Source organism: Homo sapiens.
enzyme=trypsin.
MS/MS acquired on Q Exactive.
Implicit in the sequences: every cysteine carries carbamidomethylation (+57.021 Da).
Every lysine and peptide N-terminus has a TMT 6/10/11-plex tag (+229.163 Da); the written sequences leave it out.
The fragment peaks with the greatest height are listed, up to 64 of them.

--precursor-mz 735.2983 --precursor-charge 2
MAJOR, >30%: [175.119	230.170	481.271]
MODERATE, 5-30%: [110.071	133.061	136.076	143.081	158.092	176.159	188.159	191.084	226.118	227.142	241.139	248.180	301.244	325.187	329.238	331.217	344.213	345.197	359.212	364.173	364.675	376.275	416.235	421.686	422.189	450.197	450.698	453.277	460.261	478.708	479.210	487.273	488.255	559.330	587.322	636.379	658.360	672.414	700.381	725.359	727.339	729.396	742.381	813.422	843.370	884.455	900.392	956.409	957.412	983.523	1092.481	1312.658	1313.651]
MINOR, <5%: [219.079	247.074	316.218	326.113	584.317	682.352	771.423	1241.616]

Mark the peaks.
y1 133.061; b2 344.213; b3 481.271; b5 727.339; b6^2 421.686; b7^2 450.197; b8 956.409; b8^2 478.708; y2-NH3 247.074; a2 316.218; a3 453.277; Imm-H 110.071; Imm-Y 136.076; cleaved tag 230.170; b8^2 isotope 479.210

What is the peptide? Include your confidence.
GGHMDDGGYSMN
Estimated confidence: 0.90
Next best: n/a

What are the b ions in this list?
b2, b3, b5, b6, b7 and b8.

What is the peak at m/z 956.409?
The ion b8 accounts for m/z 956.409: the first 8 residues (GGHMDDGG), charge 1+.